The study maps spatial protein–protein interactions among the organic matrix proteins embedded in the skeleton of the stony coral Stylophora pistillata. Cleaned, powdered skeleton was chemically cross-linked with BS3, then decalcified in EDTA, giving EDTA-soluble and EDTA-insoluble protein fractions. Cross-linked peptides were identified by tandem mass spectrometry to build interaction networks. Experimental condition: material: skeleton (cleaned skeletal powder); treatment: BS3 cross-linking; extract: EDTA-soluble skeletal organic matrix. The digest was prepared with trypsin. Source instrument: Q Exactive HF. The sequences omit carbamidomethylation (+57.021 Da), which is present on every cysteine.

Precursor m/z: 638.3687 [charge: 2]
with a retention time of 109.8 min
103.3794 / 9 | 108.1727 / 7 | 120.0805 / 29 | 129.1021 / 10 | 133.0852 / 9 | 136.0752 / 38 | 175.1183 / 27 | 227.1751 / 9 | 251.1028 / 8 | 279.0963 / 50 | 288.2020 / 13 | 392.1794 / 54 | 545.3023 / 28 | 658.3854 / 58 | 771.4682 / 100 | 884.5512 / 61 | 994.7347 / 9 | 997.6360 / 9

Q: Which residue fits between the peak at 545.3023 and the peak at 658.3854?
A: Taking the difference yields 113.0831, in agreement with leucine or isoleucine (L/I), residue mass 113.0841.

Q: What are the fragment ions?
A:
- 175.1183: y1
- 288.2020: y2
- 545.3023: y4
- 658.3854: y5
- 771.4682: y6
- 884.5512: y7
- 997.6360: y8
- 279.0963: b2
- 392.1794: b3
- 251.1028: a2
- 227.1751: internal II
- 136.0752: immonium Y

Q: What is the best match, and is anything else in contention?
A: YDIILIQEIR
Assignment confidence: 0.99

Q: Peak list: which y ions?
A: y1, y2, y4, y5, y6, y7 and y8.